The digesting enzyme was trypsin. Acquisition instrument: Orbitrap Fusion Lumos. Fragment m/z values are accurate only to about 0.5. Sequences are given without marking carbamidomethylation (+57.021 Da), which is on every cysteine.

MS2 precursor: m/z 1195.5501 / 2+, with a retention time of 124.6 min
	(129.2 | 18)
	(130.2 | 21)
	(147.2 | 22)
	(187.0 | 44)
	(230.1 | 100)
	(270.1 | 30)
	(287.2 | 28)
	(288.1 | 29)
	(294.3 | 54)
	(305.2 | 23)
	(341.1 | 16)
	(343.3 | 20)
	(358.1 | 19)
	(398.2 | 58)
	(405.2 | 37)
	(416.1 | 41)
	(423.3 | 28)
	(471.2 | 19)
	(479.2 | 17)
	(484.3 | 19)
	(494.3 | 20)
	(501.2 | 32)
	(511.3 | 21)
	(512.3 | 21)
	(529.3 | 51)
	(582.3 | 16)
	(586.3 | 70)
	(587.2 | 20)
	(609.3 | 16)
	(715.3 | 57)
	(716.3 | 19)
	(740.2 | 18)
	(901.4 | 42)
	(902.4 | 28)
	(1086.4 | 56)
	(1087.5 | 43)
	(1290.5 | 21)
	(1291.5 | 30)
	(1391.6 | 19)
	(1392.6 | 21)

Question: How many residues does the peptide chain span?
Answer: Peptide length = 20 residues.

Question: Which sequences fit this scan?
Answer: GETQINDQLTGFGQWEYEFK
Assignment confidence: 0.99

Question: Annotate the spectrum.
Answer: 129.2 is y1-H2O | 147.2 is y1 | 187.0 is b2 | 270.1 is b3-H2O | 288.1 is b3 | 294.3 is y2 | 398.2 is b4-H2O | 405.2 is y3-H2O | 416.1 is b4 | 423.3 is y3 | 501.2 is a5 | 511.3 is b5-H2O | 529.3 is b5 | 586.3 is y4 | 587.2 is y4 isotope | 715.3 is y5 | 716.3 is y5 isotope | 740.2 is b7-H2O | 901.4 is y6 | 902.4 is y6 isotope | 1086.4 is y8 | 1087.5 is y8 isotope | 1290.5 is y10 | 1391.6 is y11 | 1392.6 is y11 isotope

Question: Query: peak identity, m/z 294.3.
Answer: The signal at m/z 294.3 corresponds to y2, namely the last 2 residues (FK), charge 1+.

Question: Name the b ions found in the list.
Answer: b2, b3, b4 and b5.

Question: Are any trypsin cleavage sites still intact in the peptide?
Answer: No site was missed.

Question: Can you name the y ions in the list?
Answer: y1, y2, y3, y4, y5, y6, y8, y10 and y11.